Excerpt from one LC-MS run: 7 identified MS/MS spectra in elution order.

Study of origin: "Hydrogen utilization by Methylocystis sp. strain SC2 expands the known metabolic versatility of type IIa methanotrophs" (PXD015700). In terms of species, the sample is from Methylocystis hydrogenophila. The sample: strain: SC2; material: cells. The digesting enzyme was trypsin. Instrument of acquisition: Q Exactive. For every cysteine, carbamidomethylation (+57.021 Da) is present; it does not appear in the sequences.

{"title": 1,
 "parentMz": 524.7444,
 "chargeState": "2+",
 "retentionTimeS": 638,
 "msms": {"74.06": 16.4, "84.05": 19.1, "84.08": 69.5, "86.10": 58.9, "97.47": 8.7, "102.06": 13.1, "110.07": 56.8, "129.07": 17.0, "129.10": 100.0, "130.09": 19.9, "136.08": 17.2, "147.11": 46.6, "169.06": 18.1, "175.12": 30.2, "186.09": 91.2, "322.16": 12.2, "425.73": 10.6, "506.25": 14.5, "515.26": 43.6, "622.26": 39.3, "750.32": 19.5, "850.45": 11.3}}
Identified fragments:
y1 175.12
y2 322.16
y5 622.26
y6 750.32
b2 186.09
b2-NH3 169.06
immonium Q-NH3 84.05
immonium L/I 86.10
Proposed peptides:
* GQIQGQDM[Oxidation]R 0.99
Molecular formula: C40H69N15O16S
Explained intensity: 39%

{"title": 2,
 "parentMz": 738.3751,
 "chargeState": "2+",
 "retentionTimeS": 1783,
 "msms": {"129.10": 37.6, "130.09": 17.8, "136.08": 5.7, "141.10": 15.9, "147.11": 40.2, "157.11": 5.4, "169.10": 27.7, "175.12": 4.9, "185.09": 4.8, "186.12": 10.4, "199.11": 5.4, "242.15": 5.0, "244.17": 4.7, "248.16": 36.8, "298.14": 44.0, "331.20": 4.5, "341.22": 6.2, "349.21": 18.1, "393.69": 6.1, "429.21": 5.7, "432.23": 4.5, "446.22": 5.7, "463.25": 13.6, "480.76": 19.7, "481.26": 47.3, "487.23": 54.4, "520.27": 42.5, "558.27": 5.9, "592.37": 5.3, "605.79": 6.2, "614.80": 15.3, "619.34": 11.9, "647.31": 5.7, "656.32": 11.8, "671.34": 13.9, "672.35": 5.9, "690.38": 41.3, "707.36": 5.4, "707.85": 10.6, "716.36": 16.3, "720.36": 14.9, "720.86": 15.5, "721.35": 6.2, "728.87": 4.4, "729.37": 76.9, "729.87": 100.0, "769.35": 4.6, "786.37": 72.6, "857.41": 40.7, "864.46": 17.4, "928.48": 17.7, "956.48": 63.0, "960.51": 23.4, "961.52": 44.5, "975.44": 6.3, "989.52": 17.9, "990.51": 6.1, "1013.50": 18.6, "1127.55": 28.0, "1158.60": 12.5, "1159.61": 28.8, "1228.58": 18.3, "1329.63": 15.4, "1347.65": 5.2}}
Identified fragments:
y1 147.11
y2 248.16
y3 349.21
y4 463.25
y5 520.27
y6 619.34
y7 690.38
y10 989.52
b4 487.23
b5 558.27
b6 671.34
b7 786.37
b7^2+ 393.69
b8 857.41
b8^2+ 429.21
b9 956.48
b10 1013.50
b11 1127.55
b12 1228.58
b12^2+ 614.80
b13 1329.63
y1-H2O 129.10
y1-NH3 130.09
y3-H2O 331.20
y4-NH3 446.22
b7-NH3 769.35
b12-H2O^2+ 605.79
b13-H2O^2+ 656.32
a9 928.48
prec-H2O^2+ 729.37
prec-NH3^2+ 729.87
Proposed peptides:
* RNTDALDAVGNTTK 0.99
Molecular formula: C59H102N20O24
Explained intensity: 66%
From protein: K(+)-insensitive pyrophosphate-energized proton pump (hppA, A0ABX6EN50)

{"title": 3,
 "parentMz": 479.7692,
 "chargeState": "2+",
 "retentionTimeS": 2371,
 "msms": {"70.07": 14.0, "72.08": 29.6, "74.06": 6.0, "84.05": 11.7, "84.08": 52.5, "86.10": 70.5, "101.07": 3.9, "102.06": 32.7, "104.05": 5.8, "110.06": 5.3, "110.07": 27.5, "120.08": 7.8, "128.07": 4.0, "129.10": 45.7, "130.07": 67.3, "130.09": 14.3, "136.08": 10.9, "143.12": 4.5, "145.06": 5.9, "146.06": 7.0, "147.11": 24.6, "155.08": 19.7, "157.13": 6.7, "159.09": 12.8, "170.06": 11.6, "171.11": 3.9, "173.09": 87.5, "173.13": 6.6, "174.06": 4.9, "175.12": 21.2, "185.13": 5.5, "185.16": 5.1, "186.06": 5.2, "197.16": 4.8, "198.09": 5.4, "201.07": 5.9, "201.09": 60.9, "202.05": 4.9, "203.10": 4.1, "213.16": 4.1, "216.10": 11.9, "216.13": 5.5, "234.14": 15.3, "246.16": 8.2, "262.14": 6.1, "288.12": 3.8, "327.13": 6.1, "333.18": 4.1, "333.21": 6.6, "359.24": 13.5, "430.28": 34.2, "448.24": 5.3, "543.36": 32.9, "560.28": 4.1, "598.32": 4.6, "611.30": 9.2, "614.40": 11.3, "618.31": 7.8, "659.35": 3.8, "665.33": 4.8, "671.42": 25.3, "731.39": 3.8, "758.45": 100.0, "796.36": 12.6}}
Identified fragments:
y1 175.12
y2 246.16
y3 359.24
y4 430.28
y5 543.36
y6 614.40
y7 671.42
y8 758.45
b2 201.09
b3 288.12
b4-H2O 327.13
a2 173.09
int. SG 145.06
int. AL-CO 157.13
int. AL 185.13
int. SGA-H2O 198.09
int. SGA 216.10
immonium E-H2O 84.05
immonium L/I 86.10
immonium E 102.06
Proposed peptides:
* AESGALALAR 0.99
Molecular formula: C40H71N13O14
Explained intensity: 52%

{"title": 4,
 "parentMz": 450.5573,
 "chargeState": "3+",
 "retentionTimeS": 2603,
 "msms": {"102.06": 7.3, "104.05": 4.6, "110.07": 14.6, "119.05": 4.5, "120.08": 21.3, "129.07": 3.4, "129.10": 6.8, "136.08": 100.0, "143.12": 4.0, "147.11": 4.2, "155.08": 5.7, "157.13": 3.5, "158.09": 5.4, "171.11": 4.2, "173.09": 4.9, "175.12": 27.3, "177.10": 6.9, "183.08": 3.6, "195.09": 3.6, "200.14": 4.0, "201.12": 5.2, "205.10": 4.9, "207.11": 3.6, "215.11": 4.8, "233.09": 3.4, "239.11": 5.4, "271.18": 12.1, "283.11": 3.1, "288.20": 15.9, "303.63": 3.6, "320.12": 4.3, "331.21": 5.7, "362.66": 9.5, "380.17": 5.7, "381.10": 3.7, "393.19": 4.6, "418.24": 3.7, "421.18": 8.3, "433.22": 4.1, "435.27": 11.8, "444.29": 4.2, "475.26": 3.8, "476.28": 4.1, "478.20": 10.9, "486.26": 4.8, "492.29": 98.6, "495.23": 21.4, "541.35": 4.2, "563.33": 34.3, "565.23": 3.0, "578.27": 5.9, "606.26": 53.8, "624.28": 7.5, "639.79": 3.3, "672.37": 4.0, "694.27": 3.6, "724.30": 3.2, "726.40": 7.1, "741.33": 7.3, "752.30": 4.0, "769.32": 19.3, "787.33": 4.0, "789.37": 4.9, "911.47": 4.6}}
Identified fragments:
y1 175.12
y2 288.20
y3 435.27
y4 492.29
y5 563.33
y6 726.40
y8 911.47
b6 624.28
b7 787.33
y1-NH3 158.09
y2-NH3 271.18
y3-NH3 418.24
y4-NH3 475.26
b2-H2O 183.08
b4-H2O 421.18
b5-H2O 478.20
b6-H2O 606.26
b6-H2O^2+ 303.63
b7-H2O 769.32
a1 102.06
a2 173.09
int. AG 129.07
int. GF-CO 177.10
int. HG 195.09
int. GF 205.10
int. TH 239.11
immonium H 110.07
immonium F 120.08
immonium Y 136.08
Proposed peptides:
* EATHGQYAGFLR 0.99
Molecular formula: C60H88N18O18
Explained intensity: 74%

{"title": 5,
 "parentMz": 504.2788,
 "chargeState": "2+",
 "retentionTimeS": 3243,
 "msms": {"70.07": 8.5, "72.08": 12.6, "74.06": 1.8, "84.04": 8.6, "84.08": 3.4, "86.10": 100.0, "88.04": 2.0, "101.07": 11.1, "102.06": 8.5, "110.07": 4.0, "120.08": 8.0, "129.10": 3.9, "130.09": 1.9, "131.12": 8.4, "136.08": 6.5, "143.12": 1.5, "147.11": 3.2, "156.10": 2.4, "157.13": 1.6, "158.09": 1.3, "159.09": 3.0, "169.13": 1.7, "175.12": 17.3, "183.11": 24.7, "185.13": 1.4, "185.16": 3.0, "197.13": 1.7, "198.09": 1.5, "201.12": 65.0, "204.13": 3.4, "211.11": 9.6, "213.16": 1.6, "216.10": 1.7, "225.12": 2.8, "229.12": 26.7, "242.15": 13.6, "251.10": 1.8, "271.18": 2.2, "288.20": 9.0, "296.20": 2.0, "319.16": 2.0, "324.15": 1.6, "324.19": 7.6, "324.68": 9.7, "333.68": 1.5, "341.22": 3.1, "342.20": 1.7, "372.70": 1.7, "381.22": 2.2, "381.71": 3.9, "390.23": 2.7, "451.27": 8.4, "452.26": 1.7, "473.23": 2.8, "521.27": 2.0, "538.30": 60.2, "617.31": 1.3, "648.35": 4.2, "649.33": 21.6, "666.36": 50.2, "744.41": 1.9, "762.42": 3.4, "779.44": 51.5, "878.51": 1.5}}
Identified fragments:
y1 175.12
y2 288.20
y3 451.27
y4 538.30
y5 666.36
y5^2+ 333.68
y6 779.44
y7 878.51
b2 229.12
b3 342.20
y1-NH3 158.09
y2-NH3 271.18
y4-NH3 521.27
y5-H2O 648.35
y5-NH3 649.33
y5-H2O^2+ 324.68
y6-NH3 762.42
y6-H2O^2+ 381.22
y6-NH3^2+ 381.71
b2-H2O 211.11
b3-H2O 324.19
a1 102.06
a2 201.12
int. VL-CO 185.16
int. QS-H2O 198.09
int. VL 213.16
int. QS 216.10
int. LQ 242.15
int. SY 251.10
int. VLQ 341.22
immonium V 72.08
immonium E-H2O 84.04
immonium L/I 86.10
immonium Q 101.07
immonium Y 136.08
Proposed peptides:
* EVLQSYLR 0.99
Molecular formula: C45H74N12O14
Explained intensity: 83%

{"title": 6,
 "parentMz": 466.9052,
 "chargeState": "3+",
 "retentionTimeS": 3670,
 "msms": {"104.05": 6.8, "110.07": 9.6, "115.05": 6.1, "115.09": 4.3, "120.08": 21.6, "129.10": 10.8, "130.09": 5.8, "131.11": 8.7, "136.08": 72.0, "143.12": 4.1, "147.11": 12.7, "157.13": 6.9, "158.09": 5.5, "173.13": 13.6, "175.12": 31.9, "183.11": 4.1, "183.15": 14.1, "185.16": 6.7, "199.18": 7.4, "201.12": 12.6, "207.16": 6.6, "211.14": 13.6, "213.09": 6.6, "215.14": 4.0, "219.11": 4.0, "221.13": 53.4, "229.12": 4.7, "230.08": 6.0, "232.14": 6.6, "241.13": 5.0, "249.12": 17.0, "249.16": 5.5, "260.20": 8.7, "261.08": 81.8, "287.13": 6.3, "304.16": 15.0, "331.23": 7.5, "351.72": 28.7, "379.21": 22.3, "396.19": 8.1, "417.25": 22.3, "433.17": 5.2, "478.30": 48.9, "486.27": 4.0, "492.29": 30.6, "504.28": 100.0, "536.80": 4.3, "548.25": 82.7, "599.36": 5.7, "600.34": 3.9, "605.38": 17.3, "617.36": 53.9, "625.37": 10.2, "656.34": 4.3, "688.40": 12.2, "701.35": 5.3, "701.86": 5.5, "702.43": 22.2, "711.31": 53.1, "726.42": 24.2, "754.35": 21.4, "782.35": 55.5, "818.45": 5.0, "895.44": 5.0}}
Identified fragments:
y1 175.12
y2 304.16
y3 417.25
y4 504.28
y5 617.36
y6 688.40
b4 548.25
b5 711.31
b6 782.35
b7 895.44
y1-NH3 158.09
y2-NH3 287.13
y4-H2O 486.27
y5-H2O 599.36
y5-NH3 600.34
a6 754.35
int. LS-CO 173.13
int. LS-H2O 183.11
int. LS 201.12
immonium F 120.08
immonium Y 136.08
Proposed peptides:
* RFEDYALSLER 0.99
Molecular formula: C62H95N17O20
Explained intensity: 51%
From protein: Glycine--tRNA ligase beta subunit (glyS, A0ABX6EF92)

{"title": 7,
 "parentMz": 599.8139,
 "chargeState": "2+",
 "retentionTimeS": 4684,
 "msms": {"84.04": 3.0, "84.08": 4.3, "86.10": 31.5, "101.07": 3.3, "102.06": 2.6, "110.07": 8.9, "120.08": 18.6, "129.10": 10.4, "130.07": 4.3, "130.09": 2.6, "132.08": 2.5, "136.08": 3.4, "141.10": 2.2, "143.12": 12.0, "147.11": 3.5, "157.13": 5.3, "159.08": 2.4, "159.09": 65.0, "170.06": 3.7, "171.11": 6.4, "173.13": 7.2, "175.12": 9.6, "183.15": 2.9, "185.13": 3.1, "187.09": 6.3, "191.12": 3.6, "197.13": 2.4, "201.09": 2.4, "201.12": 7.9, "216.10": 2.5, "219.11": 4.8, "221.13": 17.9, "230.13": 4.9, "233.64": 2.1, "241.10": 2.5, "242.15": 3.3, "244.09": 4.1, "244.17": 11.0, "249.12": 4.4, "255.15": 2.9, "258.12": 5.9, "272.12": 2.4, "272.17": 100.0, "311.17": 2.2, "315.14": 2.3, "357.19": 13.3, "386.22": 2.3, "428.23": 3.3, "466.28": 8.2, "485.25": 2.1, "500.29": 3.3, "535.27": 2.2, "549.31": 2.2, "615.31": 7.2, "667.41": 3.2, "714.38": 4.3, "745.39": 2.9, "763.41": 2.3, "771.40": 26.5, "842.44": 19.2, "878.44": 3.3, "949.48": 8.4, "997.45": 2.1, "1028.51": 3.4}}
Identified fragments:
y1 175.12
y2 272.17
y4 500.29
y5 615.31
y6 714.38
y7 771.40
y8 842.44
y9 1028.51
b2 171.11
b3 357.19
b4 428.23
b5 485.25
y2-NH3 255.15
a2 143.12
int. WA-CO 230.13
int. WA 258.12
int. GVD 272.12
int. WAG 315.14
immonium L/I 86.10
immonium W 159.09
Proposed peptides:
* GLWAGVDIDPR 0.99
Molecular formula: C54H83N15O16
Explained intensity: 61%
From protein: ornithine aminotransferase (rocD, A0ABX6EFV4)